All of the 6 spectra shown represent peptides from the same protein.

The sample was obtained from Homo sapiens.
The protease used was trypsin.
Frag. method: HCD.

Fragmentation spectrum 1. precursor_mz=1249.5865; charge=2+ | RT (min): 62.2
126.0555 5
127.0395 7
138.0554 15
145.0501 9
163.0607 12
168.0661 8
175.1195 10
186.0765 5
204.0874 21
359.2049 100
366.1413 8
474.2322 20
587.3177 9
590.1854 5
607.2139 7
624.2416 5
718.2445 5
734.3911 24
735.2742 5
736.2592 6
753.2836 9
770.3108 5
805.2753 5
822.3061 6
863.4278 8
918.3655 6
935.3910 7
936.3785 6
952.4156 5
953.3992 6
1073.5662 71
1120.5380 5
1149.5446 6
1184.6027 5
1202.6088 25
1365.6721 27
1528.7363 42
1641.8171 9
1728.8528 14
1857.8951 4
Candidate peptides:
1) SNGPNGNESIYYEPLEFIDPSR (99%)
Annotation:
y1+ 175.12
y3+ 359.20
y4+ 474.23
y5+ 587.32
y6+ 734.39
y7+ 863.43
y9+ 1073.57
y10+ 1202.61
y11+ 1365.67
y12+ 1528.74
y13+ 1641.82
y14+ 1728.85
y15+ 1857.90
y19++ 1120.54
b8+ 770.31
y10-H2O+ 1184.60
b7-NH3+ 624.24
b8-NH3+ 753.28
b10-H2O+ 952.42
b10-NH3+ 953.40

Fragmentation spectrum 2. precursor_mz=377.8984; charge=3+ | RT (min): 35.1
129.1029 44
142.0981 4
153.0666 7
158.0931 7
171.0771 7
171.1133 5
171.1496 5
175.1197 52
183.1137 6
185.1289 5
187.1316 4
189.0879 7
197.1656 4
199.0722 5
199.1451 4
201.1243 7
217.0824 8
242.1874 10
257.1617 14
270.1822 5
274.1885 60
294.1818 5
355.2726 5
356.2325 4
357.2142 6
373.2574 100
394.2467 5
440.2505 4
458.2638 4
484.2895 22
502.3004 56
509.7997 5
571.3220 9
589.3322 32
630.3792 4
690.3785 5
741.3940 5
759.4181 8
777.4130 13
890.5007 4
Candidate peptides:
1) LKLSTSEVVR (99%)
Annotation:
y1+ 175.12
y2+ 274.19
y3+ 373.26
y3++ 187.13
y4+ 502.30
y5+ 589.33
y6+ 690.38
y7+ 777.41
y8+ 890.50
y9++ 509.80
b2+ 242.19
b3+ 355.27
b6+ 630.38
y1-NH3+ 158.09
y2-NH3+ 257.16
y3-NH3+ 356.23
y4-H2O+ 484.29
y5-H2O+ 571.32
ST-H2O internal 171.08
VV-CO internal 171.15
LS-H2O internal 183.11
ST internal 189.09
SE-H2O internal 199.07
VV internal 199.15
LS internal 201.12
SE internal 217.08

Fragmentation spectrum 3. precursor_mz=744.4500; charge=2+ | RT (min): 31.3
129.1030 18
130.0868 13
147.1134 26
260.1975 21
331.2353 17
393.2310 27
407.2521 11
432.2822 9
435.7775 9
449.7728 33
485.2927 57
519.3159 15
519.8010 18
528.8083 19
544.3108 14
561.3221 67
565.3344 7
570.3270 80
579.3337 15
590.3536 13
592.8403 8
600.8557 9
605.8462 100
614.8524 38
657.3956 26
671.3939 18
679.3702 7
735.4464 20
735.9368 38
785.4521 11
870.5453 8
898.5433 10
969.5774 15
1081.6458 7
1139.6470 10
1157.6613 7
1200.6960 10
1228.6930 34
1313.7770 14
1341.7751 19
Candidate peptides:
1) RLHHIQIASTAIK (99%)
Annotation:
y1+ 147.11
y2+ 260.20
y3+ 331.24
y4+ 432.28
y5+ 519.32
y6+ 590.35
y10+ 1081.65
b3+ 407.25
b4+ 544.31
b5+ 657.40
b6+ 785.45
b6++ 393.23
b7+ 898.54
b7++ 449.77
b8+ 969.58
b8++ 485.29
b9++ 528.81
b10+ 1157.66
b10++ 579.33
b11+ 1228.69
b11++ 614.85
b12+ 1341.78
b12++ 671.39
y1-H2O+ 129.10
y1-NH3+ 130.09
y11-H2O+ 1200.70
y12-H2O+ 1313.78
b9-H2O++ 519.80
b10-H2O+ 1139.65
b10-H2O++ 570.33
b11-H2O++ 605.85
a7+ 870.55
precursor-H2O++ 735.45
precursor-NH3++ 735.94

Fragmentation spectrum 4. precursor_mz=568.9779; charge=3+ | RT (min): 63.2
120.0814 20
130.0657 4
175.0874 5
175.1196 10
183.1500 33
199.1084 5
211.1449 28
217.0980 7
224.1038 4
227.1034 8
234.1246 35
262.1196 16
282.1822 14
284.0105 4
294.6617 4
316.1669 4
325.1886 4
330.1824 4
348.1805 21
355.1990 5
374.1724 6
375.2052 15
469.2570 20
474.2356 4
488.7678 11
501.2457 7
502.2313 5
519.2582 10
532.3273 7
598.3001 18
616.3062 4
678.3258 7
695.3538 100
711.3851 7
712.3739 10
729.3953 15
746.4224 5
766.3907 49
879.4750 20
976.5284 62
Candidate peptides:
1) NFLGSPLPLAPEFFR (99%)
Annotation:
y1+ 175.12
y3+ 469.26
y4+ 598.30
y5+ 695.35
y5++ 348.18
y6+ 766.39
y7+ 879.48
y8+ 976.53
y8++ 488.77
b2+ 262.12
b3+ 375.21
b5+ 519.26
b6+ 616.31
b7+ 729.40
y5-NH3+ 678.33
b5-H2O+ 501.25
b5-NH3+ 502.23
b7-H2O+ 711.39
b7-NH3+ 712.37
a2+ 234.12
PL-CO internal 183.15
PE-CO internal 199.11
PL internal 211.14
PE internal 227.10
PLA internal 282.18
LGSP internal 355.20
PEF internal 374.17
F immonium 120.08

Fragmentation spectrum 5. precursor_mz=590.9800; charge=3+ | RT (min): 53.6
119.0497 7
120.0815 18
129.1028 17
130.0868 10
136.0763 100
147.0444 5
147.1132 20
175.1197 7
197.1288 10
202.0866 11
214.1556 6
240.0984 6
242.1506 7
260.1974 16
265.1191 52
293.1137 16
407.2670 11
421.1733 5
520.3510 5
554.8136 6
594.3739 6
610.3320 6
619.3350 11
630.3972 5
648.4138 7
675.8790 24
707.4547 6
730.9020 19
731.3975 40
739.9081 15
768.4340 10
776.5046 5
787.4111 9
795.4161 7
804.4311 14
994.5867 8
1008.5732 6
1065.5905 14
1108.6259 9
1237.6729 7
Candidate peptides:
1) YEQLENSMKQLFLK (99%)
Annotation:
y1+ 147.11
y2+ 260.20
y3+ 407.27
y4+ 520.35
y5+ 648.41
y6+ 776.50
y8+ 994.59
y9+ 1108.63
y9++ 554.81
y10+ 1237.67
y10++ 619.34
y11++ 675.88
y12++ 739.91
y13++ 804.43
b2+ 293.11
b3+ 421.17
y1-H2O+ 129.10
y1-NH3+ 130.09
y10-H2O++ 610.33
y12-H2O++ 730.90
y12-NH3++ 731.40
y13-H2O++ 795.42
a2+ 265.12
QL-CO internal 214.16
QL internal 242.15
F immonium 120.08
Y immonium 136.08

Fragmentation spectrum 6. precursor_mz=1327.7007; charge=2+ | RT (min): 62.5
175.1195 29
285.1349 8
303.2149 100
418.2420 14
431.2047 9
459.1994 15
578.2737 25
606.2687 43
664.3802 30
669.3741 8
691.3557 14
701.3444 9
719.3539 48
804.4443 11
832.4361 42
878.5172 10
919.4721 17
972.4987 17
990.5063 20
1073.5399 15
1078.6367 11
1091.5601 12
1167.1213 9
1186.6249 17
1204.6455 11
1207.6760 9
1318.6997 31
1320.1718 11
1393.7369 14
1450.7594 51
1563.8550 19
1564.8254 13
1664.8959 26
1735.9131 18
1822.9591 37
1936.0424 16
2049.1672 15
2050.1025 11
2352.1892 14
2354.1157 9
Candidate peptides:
1) YGTHFLLSATLGGEESLTIFVDKR (99%)
Annotation:
y1+ 175.12
y2+ 303.21
y3+ 418.24
y5+ 664.38
y7+ 878.52
y9+ 1078.64
y10+ 1207.68
y12+ 1393.74
y13+ 1450.76
y14+ 1563.86
y15+ 1664.90
y16+ 1735.91
y17+ 1822.96
y18+ 1936.04
y21++ 1167.12
b4+ 459.20
b5+ 606.27
b6+ 719.35
b7+ 832.44
b8+ 919.47
b9+ 990.51
b10+ 1091.56
b11+ 1204.65
b13+ 1318.70
b22+ 2352.19
b6-H2O+ 701.34
b9-H2O+ 972.50
b10-H2O+ 1073.54
b11-H2O+ 1186.62
a4+ 431.20
a5+ 578.27
a6+ 691.36
a7+ 804.44
HF internal 285.13

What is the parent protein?
BMP/retinoic acid-inducible neural-specific protein 3 (BRINP3, Q76B58).

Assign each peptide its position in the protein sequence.
NFLGSPLPLAPEFFR (95-109), YGTHFLLSATLGGEESLTIFVDKR (131-154), RLHHIQIASTAIK (194-206), YEQLENSMKQLFLK (355-368), SNGPNGNESIYYEPLEFIDPSR (635-656), LKLSTSEVVR (732-741).

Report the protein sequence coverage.
13% coverage, from 98 of 766 residues.